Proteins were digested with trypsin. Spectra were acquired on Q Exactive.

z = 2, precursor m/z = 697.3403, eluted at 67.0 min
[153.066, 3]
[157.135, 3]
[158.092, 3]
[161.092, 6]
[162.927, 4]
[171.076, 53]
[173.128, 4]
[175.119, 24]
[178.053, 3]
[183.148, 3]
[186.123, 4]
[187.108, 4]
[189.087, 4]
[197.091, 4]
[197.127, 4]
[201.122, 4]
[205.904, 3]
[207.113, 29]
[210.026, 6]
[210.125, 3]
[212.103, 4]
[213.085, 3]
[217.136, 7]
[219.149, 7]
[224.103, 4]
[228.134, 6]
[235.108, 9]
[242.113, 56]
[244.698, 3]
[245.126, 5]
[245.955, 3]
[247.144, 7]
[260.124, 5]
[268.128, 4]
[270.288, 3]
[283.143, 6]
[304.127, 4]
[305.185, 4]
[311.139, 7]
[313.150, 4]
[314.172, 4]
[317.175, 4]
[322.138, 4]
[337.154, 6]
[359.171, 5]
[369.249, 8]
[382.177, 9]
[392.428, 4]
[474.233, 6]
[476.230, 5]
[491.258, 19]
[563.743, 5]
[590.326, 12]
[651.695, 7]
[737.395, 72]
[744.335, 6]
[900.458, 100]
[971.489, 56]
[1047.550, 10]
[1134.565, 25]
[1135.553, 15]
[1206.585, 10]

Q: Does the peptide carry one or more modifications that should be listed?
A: No, none to report.

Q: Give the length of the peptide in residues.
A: Residue count: 12.

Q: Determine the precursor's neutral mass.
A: The m/z less the proton mass (1.00728), all multiplied by 2, is 1392.666 Da.

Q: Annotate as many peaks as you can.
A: 175.119 = y1; 491.258 = y4; 590.326 = y5; 737.395 = y6; 900.458 = y7; 971.489 = y8; 1134.565 = y9; 189.087 = b2; 260.124 = b3; 158.092 = y1-NH3; 245.126 = y2-NH3; 474.233 = y4-NH3; 171.076 = b2-H2O; 242.113 = b3-H2O; 161.092 = a2; 207.113 = AY-CO internal; 219.149 = FV-CO internal; 228.134 = VQ internal; 235.108 = AY internal; 247.144 = FV internal; 283.143 = YF-CO internal; 304.127 = SAY-H2O internal; 311.139 = YF internal; 322.138 = SAY internal; 382.177 = AYF internal

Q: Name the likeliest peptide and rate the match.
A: TSAYAYFVQTSR
Est. probability: 99%

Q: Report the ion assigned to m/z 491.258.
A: mz=491.258; ion=y4; description=the last 4 residues (QTSR), charge 1+